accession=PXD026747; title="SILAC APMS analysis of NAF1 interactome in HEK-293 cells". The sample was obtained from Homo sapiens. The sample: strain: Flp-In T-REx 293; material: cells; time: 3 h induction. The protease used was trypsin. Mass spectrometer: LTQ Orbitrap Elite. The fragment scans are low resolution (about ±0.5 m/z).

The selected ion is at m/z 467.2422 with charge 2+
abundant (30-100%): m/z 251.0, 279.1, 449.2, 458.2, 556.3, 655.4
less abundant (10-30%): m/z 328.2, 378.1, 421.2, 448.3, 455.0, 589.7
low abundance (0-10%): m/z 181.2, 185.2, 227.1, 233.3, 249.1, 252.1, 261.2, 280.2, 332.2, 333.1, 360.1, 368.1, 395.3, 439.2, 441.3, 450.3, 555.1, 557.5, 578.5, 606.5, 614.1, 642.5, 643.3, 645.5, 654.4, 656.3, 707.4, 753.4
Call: DYVDLFR(+6) (prob. 0.99)
Cleavages seen: 5 of 6; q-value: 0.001; Protein: DNA-dependent protein kinase catalytic subunit (PRKDC, P78527); Organism: Homo sapiens; Precursor neutral mass: 932.470 Da
Peaks accounted for: 181.2 [y(1)], 251.0 [a(2)], 261.2 [b(2)-H2O], 279.1 [b(2)], 328.2 [y(2)], 360.1 [b(3)-H2O], 378.1 [b(3)], 441.3 [y(3)], 458.2 [precursor-H2O^2+], 556.3 [y(4)], 557.5 [y(4) 13C], 655.4 [y(5)], 656.3 [y(5) 13C], 753.4 [b(6)]